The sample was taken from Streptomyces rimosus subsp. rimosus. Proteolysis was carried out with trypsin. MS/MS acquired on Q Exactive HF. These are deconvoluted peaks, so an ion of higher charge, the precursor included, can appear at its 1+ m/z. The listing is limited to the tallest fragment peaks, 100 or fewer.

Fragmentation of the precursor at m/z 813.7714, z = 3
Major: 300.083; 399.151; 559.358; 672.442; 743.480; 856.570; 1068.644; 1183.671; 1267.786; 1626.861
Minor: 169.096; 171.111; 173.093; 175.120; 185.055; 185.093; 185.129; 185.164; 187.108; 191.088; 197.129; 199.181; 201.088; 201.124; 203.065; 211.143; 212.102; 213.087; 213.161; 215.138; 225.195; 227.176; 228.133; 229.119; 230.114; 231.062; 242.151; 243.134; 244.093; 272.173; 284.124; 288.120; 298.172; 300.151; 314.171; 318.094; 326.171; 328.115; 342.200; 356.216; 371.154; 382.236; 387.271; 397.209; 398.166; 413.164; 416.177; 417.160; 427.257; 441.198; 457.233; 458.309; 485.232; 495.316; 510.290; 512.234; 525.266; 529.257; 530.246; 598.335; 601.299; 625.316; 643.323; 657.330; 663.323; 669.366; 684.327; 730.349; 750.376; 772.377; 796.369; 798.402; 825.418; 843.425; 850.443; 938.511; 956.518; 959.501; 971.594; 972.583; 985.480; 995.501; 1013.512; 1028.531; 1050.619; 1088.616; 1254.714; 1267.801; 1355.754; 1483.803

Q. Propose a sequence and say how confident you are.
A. DDSVLLEALGATADPDLALTALVR
Assignment confidence: 99%

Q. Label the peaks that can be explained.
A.
171.111  internal-LG
173.093  internal-AT
175.120  y1
185.093  internal-DP-CO
185.129  internal-AL
185.164  internal-VL-CO
187.108  internal-SV
197.129  internal-LT-H2O
199.181  internal-LL-CO
201.088  internal-EA
201.124  internal-DL-CO
203.065  a2
212.102  internal-GAT-H2O
213.087  internal-DP
213.161  internal-VL
215.138  internal-LT
227.176  internal-LL
229.119  internal-DL
230.114  internal-GAT
231.062  b2
242.151  internal-ALG
243.134  internal-LE
284.124  internal-ADP
288.120  internal-TAD
300.083  b3-H2O
314.171  internal-LEA
318.094  b3
326.171  internal-PDL
328.115  internal-DPD
387.271  y3
397.209  internal-PDLA
399.151  b4-H2O
417.160  b4
427.257  internal-LLEA
441.198  internal-DPDL
458.309  y4
510.290  internal-PDLAL
512.234  b5-H2O
530.246  b5
559.358  y5
625.316  b6-H2O
643.323  b6
669.366  y13-H2O 2+
672.442  y6
743.480  y7
772.377  b7
843.425  b8
856.570  y8
971.594  y9
995.501  b10-H2O
1013.512  b10
1050.619  y10-H2O
1068.644  y10
1183.671  y11
1254.714  y12
1355.754  y13
1483.803  y15